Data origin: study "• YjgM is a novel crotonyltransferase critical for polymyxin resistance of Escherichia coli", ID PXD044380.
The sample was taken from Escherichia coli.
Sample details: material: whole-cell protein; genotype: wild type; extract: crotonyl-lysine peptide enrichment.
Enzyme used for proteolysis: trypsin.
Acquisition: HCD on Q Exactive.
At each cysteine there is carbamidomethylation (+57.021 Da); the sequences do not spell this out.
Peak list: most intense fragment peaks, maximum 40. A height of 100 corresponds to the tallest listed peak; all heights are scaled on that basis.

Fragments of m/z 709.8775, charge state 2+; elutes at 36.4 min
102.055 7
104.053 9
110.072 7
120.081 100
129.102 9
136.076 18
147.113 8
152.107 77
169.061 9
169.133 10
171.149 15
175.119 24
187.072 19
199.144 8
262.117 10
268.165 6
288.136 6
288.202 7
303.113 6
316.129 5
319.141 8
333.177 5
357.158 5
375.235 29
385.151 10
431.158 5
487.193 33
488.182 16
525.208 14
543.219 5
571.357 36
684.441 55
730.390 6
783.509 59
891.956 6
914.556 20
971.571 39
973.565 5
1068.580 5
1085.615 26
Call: EGFNGMVIK[Crotonyl]SLR, probability 0.99
Modifications: crotonylation on K9
Calculated monoisotopic mass: 1417.7388 Da
Error: +1.2 ppm
Bonds covered: 10 of 11
Protein match: Serine transporter SdaC (sdaC, P0AAD7)
Protein positions: 326-337
Organism: Escherichia coli
Order taken from the database: E1-G2
Peak assignments: 120.08 Imm-F, 783.51 y6, 684.44 y5, 971.57 y8, 571.36 y4, 487.19 b5-18, 375.24 y3, 1085.62 y9, 175.12 y1, 914.56 y7, 187.07 b2, 488.18 b5-17, 262.12 int FN, 104.05 Imm-M, 169.06 b2-18, 319.14 int GFN, 102.06 a1, 288.20 y2, 288.14 int GMV, 303.11 int NGM, 1068.58 y9-17, 316.13 b3-18, 431.16 b4-17